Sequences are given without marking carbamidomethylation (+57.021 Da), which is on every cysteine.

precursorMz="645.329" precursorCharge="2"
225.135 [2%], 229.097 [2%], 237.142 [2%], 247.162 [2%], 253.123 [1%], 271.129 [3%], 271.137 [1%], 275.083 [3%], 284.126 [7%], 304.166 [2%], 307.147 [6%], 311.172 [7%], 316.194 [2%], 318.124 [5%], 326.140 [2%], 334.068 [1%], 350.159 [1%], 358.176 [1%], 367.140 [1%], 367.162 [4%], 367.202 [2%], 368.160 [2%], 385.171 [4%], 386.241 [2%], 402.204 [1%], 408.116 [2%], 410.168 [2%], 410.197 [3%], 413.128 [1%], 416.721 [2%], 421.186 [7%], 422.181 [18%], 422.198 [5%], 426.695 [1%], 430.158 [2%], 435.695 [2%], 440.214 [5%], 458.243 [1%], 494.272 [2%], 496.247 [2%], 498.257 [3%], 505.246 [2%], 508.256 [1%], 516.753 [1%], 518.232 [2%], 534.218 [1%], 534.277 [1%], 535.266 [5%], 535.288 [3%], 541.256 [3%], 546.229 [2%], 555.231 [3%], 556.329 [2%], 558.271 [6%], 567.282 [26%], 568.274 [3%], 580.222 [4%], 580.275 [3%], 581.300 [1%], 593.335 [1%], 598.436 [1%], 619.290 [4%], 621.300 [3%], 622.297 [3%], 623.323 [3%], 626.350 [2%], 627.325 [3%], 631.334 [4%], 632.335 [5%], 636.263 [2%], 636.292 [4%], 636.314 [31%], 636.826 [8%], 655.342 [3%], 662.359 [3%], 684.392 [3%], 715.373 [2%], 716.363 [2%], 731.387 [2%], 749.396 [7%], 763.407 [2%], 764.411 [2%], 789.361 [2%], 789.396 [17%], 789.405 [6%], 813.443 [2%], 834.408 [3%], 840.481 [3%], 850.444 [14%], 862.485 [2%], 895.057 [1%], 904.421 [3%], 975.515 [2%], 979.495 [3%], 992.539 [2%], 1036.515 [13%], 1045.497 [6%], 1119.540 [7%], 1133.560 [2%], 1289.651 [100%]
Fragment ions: 1289.651 precursor, 636.314 y5, 567.282 y10^2, 422.181 y3, 850.444 y7, 1036.515 y9, 636.826 precursor-17^2, 284.126 internal-PGE, 311.172 b3, 749.396 y6, 558.271 b10^2, 535.266 y4, 318.124 y2-17, 440.214 b4, 422.198 b4-18, 385.171 internal-PGET, 619.290 y5-17, 979.495 y8, 498.257 internal-PGETL, 541.256 b5, 1133.560 y10, 416.721 y7-18^2, 731.387 y6-18, 518.232 y4-17, 271.137 b5^2
Proposed sequence: K[Formyl]PGETLTLSCR
Posterior probability: 0.50
Lower-ranked matches: [Formyl]-KPGETLTLSCR (0.40)

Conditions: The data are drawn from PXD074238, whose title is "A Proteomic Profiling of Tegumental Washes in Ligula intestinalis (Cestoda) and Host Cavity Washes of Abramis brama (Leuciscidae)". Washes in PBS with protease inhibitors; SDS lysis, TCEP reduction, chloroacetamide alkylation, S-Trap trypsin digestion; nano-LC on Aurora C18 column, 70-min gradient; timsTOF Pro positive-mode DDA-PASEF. Experimental condition: extract: PBS wash with protease inhibitors. Proteins were digested with trypsin. The data come from timsTOF Pro.